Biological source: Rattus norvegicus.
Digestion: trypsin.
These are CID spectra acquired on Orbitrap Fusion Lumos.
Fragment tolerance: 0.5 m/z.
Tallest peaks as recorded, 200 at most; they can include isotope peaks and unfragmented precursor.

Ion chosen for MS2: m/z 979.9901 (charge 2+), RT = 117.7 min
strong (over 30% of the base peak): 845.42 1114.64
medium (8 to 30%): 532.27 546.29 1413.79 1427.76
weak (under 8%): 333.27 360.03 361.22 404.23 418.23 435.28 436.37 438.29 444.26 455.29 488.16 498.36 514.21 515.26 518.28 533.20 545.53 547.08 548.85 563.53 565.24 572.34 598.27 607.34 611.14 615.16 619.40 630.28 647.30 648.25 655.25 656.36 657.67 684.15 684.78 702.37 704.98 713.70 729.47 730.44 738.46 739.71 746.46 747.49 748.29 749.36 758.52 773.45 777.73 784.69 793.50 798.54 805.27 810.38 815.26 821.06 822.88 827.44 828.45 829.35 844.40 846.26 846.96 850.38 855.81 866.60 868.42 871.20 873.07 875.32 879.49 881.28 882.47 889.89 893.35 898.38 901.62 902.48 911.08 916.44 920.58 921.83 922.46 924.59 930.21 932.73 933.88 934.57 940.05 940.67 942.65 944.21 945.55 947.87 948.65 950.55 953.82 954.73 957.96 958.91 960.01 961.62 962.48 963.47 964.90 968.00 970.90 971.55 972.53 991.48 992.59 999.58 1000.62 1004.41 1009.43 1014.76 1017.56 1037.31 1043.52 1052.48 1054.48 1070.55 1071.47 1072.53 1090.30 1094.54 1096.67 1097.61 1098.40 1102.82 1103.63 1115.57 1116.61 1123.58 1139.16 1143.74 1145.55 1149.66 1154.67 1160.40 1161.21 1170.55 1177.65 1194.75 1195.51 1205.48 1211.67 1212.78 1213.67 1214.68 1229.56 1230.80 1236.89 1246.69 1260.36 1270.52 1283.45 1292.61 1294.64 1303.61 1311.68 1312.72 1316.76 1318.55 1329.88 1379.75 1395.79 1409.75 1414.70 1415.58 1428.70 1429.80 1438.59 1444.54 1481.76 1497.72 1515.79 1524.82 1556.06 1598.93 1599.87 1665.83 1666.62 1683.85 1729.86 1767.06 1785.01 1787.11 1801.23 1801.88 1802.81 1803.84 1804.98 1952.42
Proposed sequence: [TMT6plex]-MGQPSDPTAVVDQQTR
How sure: 99%
Modified residues: a TMT 6/10/11-plex tag on the N-terminus
Theoretical neutral mass: 1957.9730 Da
Error: -3.8 ppm
Order not fixed by the main ion series: G2-Q3, P4-S5, P7-V10, Q13-R16
Assigned peaks:
532.27 y4
746.46 y6
1114.64 y10
1413.79 y13
1598.93 y15
546.29 b3
730.44 b5
1213.67 b10
1312.72 b11
1427.76 b12
518.28 a3
845.42 b6 or y7
970.90 precursor-H2O(2+)
533.20 y4 iso1
747.49 y6 iso1
1115.57 y10 iso1
1214.68 b10 iso1
1414.70 y13 iso1
1428.70 b12 iso1
1599.87 y15 iso1